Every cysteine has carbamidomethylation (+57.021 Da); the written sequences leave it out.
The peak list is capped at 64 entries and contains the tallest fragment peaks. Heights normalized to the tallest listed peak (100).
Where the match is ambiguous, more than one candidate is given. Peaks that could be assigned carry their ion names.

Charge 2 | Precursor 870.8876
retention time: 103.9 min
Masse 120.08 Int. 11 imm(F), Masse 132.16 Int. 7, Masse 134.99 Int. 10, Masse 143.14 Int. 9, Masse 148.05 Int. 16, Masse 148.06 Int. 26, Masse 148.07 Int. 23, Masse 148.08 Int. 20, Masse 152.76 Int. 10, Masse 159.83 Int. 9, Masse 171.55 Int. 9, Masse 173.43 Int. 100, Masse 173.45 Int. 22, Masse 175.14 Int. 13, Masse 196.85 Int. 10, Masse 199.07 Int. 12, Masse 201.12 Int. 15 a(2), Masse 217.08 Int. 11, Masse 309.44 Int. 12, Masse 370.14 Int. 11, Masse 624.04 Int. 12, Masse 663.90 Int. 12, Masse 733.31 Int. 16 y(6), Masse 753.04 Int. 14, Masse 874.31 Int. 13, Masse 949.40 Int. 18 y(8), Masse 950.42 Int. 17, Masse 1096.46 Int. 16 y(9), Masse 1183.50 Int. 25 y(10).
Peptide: DLSELSFSENQDSNR
Reliability: 0.90
Modifications: none
Chemical formula: C70H109N21O31
Calculated monoisotopic mass: 1739.7598 Da
Error: +0.5 ppm
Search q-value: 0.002
Source protein: RNA-binding protein 44 (Rbm44, Q3V089)
Precursor neutral mass: 1739.761 Da

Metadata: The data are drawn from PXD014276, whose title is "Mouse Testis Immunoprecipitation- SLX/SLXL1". The sample comes from Mus musculus. The sample: material: testis lysate; treatment: SLX/SLXL1 antibody immunoprecipitation. Protease for the digest: trypsin. Fragmentation type: HCD.